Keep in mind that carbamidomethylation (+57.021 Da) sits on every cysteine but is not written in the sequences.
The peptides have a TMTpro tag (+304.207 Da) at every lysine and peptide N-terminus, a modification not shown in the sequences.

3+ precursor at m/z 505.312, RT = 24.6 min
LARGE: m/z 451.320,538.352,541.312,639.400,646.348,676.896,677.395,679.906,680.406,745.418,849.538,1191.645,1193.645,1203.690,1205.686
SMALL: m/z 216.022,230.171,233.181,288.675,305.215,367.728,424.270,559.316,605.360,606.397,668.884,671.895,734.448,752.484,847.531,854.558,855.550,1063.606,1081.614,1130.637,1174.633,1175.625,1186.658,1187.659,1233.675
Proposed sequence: RDSVLTSK
How sure: 99%
Elemental formula: C53[13C]14H118N14[15N]4O20
Theoretical neutral mass: 1512.9121 Da
Matched intensity: 28%
Bond coverage: 5 of 7
Protein: DnaJ homolog subfamily C member 8 (DNAJC8, O75937)
Protein positions: 33-40
Protein's organism: Homo sapiens
Residues the ladder does not order: R1-D2, S3-V4
Peak labels:
451.320 y1
538.352 y2
639.400 y3
752.484 y4
288.675 b2^2
1063.606 b7
559.316 b2-NH3
646.348 b3-NH3
745.418 b4-NH3
305.215 tag ion

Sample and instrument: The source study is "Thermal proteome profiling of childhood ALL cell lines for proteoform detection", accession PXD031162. The specimen is from Homo sapiens. Thermal proteome profiling of 20 childhood B cell precursor acute lymphoblastic leukemia cell lines was used to detect functional proteoform groups from peptide melting curves and to link proteoform thermal stability to drug sensitivity. Each TMTpro 16-plex set combines eight heating temperatures (41–63 °C) of two cell lines and was deeply fractionated by HiRIEF before LC-MS/MS. The digesting enzyme was trypsin. The fragmentation method was HCD, and the measurements were made on Q Exactive HF.